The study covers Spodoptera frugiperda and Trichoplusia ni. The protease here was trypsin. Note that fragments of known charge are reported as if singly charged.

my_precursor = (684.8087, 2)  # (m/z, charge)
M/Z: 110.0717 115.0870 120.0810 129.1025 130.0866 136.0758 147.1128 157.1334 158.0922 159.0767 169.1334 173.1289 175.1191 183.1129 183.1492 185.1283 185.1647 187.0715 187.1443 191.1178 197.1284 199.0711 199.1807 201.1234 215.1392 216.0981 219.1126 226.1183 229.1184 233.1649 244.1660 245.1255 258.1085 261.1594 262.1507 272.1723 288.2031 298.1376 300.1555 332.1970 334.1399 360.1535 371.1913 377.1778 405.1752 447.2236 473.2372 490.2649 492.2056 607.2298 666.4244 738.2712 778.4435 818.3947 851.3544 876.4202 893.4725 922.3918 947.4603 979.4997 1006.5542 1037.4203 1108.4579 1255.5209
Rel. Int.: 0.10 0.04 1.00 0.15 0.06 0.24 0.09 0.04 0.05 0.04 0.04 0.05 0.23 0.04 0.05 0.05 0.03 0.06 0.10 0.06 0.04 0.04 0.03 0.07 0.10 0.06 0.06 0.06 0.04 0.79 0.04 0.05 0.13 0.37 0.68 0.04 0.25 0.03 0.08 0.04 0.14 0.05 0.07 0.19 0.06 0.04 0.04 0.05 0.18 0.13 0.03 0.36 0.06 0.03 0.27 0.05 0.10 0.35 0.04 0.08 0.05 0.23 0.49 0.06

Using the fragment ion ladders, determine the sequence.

The precursor sits at m/z 684.8087 with charge 2+, so the neutral mass is 1367.603 Da.

y-ion ladder, read starting at the C-terminus, from H2O plus a proton (19.018):
y1 175.1191: +156.1013 = R
y2 262.1507: +87.0316 = S
y3 377.1778: +115.0271 = D
y4 492.2056: +115.0278 = D
y5 607.2298: +115.0242 = D
y6 738.2712: +131.0414 = M
y7 851.3544: +113.0832 = L/I
y8 922.3918: +71.0374 = A
y9 1037.4203: +115.0285 = D
y10 1108.4579: +71.0376 = A
y11 1255.5209: +147.0630 = F
Taking the last y ion from MH+ leaves 113.09 = L/I

b ladder as read from the N-terminus, with a proton (1.007) as the base:
b2 261.1594: +260.1521 = maybe F + L/I; order not shown
b3 332.1970: +71.0376 = A
b4 447.2236: +115.0266 = D

The sequence assigned to this spectrum is LFADALMDDDSR, and its computed mass is 1367.603 Da. Note that the steps do not separate L from I.

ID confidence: very strong
Annotated peaks:
* 120.0810 = imm F
* 157.1334 = internal AL-CO
* 158.0922 = y1-NH3
* 159.0767 = internal AD-CO
* 175.1191 = y1
* 185.1283 = internal AL
* 187.0715 = internal AD
* 191.1178 = internal FA-CO
* 219.1126 = internal FA
* 233.1649 = a2
* 245.1255 = y2-NH3
* 258.1085 = internal ADA
* 261.1594 = b2
* 262.1507 = y2
* 300.1555 = internal DAL
* 332.1970 = b3
* 334.1399 = internal FAD
* 360.1535 = y3-NH3
* 371.1913 = internal ADAL
* 377.1778 = y3
* 405.1752 = internal FADA
* 447.2236 = b4
* 492.2056 = y4
* 607.2298 = y5
* 738.2712 = y6
* 851.3544 = y7
* 922.3918 = y8
* 1037.4203 = y9
* 1108.4579 = y10
* 1255.5209 = y11